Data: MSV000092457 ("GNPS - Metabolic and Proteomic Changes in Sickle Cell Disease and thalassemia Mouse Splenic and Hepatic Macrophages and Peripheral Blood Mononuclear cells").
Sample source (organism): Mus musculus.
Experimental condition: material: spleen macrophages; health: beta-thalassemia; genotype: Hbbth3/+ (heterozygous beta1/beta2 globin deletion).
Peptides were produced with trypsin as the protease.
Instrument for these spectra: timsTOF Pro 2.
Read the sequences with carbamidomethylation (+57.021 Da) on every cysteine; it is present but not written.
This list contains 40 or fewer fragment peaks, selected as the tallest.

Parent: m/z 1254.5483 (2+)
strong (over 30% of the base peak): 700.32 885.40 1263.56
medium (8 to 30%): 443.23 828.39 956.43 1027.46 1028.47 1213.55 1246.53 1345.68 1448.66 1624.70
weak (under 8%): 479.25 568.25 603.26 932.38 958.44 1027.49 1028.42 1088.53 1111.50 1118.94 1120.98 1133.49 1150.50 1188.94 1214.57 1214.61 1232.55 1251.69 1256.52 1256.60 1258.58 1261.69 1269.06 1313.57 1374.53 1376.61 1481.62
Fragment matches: 443.23 y5; 603.26 y6 +C; 700.32 y7 +P; 885.40 y9 +GQ; 956.43 y10 +A; 1027.46 y11 +A; 1213.55 y12 +W; 1376.61 y13 +Y; 1481.62 b12; 568.25 internal FAYW; 1028.47 y11 isotope
Ranked matches:
* WVD[Dehydrated]GSSWNFAYWAAGQPCPGGGR (confidence 15%)
* WVDGS[Dehydrated]SWNFAYWAAGQPCPGGGR (confidence 10%)
* WVDGSS[Dehydrated]WNFAYWAAGQPCPGGGR (confidence 5%)